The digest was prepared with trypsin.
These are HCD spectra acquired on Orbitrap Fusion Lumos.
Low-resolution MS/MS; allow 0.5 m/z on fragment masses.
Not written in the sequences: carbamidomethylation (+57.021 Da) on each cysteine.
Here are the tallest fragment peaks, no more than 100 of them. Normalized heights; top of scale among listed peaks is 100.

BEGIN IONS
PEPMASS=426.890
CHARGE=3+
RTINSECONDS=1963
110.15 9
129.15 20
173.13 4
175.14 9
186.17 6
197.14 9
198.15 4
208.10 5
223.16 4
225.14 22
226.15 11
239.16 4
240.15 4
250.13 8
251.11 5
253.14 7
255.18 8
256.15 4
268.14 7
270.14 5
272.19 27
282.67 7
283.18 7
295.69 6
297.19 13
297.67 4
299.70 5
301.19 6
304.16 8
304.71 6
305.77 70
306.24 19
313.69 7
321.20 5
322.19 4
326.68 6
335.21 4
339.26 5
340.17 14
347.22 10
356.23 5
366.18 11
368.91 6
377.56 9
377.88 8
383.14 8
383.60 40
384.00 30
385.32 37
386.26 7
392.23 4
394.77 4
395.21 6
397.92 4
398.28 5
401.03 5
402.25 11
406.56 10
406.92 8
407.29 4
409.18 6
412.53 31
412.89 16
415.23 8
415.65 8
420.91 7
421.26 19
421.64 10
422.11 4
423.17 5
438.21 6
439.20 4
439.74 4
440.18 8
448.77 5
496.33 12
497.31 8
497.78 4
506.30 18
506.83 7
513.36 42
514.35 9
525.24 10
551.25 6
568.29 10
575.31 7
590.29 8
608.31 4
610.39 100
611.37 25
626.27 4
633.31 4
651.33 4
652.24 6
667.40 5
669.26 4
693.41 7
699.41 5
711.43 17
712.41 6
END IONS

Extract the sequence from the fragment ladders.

The precursor, m/z 426.890 with charge state 3+, has neutral mass 1277.648 Da.

y series, read from the C-terminus, starting from water plus a proton (19.018):
y1 175.14: +156.12 = R
y2 272.19: +97.05 = P
y3 385.32: +113.13 = L/I
y4 513.36: +128.04 = K/Q
y5 610.39: +97.03 = P
y6 711.43: +101.04 = T
Between the last y ion and the whole peptide (MH+): 567.23 = an open gap

b ladder, read from the N-terminal end, beginning with a proton (1.007):
b ion 268.14: +267.13 = an open gap
b ion 383.14: +115.00 = D
b ion 440.18: +57.04 = G
b ion 568.29: +128.11 = K/Q
b ion 669.26: +100.97 = T

Partial sequence: <267.13>DG(K/Q)TP(K/Q)LPR. Each L may be isoleucine.

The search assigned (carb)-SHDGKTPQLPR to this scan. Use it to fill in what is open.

(carb)-SH accounts for the 267.13 gap (calc. 267.097).
Peptide mass: 1277.648 Da (calculated).

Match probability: 0.85
Peak annotations:
175.14 y1+
272.19 y2+
385.32 y3+
513.36 y4+
610.39 y5+
305.77 y5++
711.43 y6+
506.30 y9++
268.14 b2+
383.14 b3+
440.18 b4+
568.29 b5+
669.26 b6+
384.00 b7++
496.33 y4-NH3+
250.13 b2-H2O+
421.26 parent-H2O+++
110.15 immonium H
386.26 y3+ isotope
514.35 y4+ isotope
611.37 y5+ isotope
712.41 y6+ isotope